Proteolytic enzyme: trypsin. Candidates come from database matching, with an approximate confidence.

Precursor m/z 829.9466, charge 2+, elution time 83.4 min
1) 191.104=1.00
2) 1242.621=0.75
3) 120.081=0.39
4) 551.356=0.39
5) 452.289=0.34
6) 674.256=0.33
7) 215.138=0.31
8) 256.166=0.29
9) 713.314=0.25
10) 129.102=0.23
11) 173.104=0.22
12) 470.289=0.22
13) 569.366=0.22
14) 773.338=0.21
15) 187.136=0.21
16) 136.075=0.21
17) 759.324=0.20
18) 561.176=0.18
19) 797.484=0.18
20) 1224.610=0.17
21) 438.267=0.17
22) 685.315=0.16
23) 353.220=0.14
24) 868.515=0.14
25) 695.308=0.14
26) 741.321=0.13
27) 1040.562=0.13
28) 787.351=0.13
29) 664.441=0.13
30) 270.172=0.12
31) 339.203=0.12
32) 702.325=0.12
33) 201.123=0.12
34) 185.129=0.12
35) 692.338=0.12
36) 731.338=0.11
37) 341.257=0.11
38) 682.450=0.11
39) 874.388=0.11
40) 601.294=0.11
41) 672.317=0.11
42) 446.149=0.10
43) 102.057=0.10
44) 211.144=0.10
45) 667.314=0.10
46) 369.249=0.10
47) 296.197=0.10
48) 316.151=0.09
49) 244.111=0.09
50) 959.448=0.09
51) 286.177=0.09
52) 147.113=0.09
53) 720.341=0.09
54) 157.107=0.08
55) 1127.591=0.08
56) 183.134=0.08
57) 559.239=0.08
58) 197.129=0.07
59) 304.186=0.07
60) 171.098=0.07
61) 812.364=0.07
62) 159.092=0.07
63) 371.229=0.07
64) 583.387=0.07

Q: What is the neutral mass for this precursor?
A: Multiplying (m/z − 1.00728) by 2 gives a neutral mass of 1657.879 Da.

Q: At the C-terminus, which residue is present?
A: Alanine, written A.

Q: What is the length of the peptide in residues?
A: 17 residues.

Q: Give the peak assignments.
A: 129.102: a2 | 191.104: y2 | 197.129: int(LT-H2O) | 201.123: int(TV) | 215.138: int(LT) | 256.166: b3 | 286.177: y3-H2O | 304.186: y3 | 316.151: int(SDI) | 341.257: a4 | 369.249: b4 | 371.229: int(GVLT) | 452.289: b5-H2O | 551.356: b6-H2O | 569.366: b6 | 664.441: b7-H2O | 682.450: b7 | 797.484: b8 | 868.515: b9 | 1040.562: b11 | 1127.591: b12 | 1224.610: b13-H2O | 1242.621: b13

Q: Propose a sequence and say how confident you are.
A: VGVLTVLDAGDSDILTA
Probability: 0.99

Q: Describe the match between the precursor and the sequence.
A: The calculated value is m/z 829.9460, and the resulting error is +0.7 ppm.